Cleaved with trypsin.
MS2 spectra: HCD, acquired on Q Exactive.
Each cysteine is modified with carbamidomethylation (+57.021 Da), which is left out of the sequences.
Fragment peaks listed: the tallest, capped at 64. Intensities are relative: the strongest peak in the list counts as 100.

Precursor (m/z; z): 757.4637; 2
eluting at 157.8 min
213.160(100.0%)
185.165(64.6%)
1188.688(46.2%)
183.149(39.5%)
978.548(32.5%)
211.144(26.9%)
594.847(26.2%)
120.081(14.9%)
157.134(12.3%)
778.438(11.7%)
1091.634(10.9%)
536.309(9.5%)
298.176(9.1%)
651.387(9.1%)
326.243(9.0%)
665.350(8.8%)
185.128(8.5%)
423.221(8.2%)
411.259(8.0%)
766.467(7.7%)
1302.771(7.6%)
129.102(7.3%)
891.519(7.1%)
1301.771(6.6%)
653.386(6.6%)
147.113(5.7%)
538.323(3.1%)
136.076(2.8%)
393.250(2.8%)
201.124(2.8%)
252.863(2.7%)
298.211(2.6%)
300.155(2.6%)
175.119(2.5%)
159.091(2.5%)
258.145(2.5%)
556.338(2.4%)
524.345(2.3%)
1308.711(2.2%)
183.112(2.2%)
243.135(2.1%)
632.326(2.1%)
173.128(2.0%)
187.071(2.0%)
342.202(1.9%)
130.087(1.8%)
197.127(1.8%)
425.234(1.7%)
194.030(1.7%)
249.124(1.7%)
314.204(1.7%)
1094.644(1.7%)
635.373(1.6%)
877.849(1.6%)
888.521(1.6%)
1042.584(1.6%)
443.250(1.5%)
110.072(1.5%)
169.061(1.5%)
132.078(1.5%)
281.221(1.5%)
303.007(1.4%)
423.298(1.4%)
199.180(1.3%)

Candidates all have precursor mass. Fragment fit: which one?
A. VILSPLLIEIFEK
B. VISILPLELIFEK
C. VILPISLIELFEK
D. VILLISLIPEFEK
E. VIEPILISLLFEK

C, i.e. VILPISLIELFEK. Tally of matched b and y ions: 12 for A, 8 for B, 15 for C, 8 for D and 7 for E.

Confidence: 99%
Peak assignments: 120.081 -> imm. F, 129.102 -> y1-18, 130.087 -> y1-17, 147.113 -> y1, 173.128 -> IS-28 internal, 183.112 -> IS-18 internal, 183.149 -> LP-28 internal, 185.165 -> a2, 201.124 -> IS internal, 211.144 -> LP internal, 213.160 -> b2, 243.135 -> IE internal, 258.145 -> y2-18, 298.176 -> PIS internal, 326.243 -> b3, 411.259 -> LPIS internal, 423.221 -> y3, 423.298 -> b4, 443.250 -> SLIE internal, 524.345 -> PISLI internal, 536.309 -> y4, 594.847 -> y10^2+, 651.387 -> y11^2+, 653.386 -> PISLIE internal, 665.350 -> y5, 778.438 -> y6, 891.519 -> y7, 978.548 -> y8, 1091.634 -> y9, 1188.688 -> y10, 1301.771 -> y11, 1302.771 -> y11 M+1